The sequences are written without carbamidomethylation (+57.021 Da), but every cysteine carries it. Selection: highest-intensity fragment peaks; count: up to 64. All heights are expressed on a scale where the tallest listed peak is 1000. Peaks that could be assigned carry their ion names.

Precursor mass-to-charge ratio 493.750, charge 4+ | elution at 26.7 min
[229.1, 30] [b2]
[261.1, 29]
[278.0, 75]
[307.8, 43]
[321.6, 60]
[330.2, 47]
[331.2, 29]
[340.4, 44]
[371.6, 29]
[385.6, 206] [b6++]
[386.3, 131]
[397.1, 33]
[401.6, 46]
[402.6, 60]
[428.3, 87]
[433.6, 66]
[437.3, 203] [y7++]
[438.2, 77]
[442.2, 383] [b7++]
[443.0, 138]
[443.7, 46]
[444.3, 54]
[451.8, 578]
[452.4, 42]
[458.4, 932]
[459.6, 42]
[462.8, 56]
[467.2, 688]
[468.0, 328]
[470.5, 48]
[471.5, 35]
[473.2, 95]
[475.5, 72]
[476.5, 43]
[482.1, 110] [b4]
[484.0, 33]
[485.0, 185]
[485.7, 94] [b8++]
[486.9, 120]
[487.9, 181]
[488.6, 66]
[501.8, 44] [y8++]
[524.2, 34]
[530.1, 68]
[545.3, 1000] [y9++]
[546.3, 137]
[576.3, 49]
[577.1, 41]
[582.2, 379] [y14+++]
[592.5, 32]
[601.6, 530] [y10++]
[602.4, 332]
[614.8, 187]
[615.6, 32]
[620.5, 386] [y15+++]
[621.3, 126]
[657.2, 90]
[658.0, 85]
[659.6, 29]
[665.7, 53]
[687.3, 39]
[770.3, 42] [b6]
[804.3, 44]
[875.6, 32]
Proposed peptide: LDRPCQLSETHLEAFR
Posterior probability: 98%
Mods: only the fixed ones
Calculated mass: 1970.9632 Da
Matched intensity: 36%
Order taken from the database: R3-P4, C5-Q6, T10-R16

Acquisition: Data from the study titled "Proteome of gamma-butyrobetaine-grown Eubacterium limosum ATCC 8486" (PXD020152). In terms of species, the sample is from Eubacterium limosum. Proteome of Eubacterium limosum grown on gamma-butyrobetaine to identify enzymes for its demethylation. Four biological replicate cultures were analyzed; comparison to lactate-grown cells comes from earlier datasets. Conditions of this sample: strain: ATCC 8486; genome: CP019962.1; material: cells; treatment: gamma-butyrobetaine as growth substrate; dose: 50 mM; medium: defined anaerobic low salt medium. Proteolytic enzyme: trypsin. These spectra were measured on Orbitrap Fusion. Fragment m/z values are accurate only to about 0.5.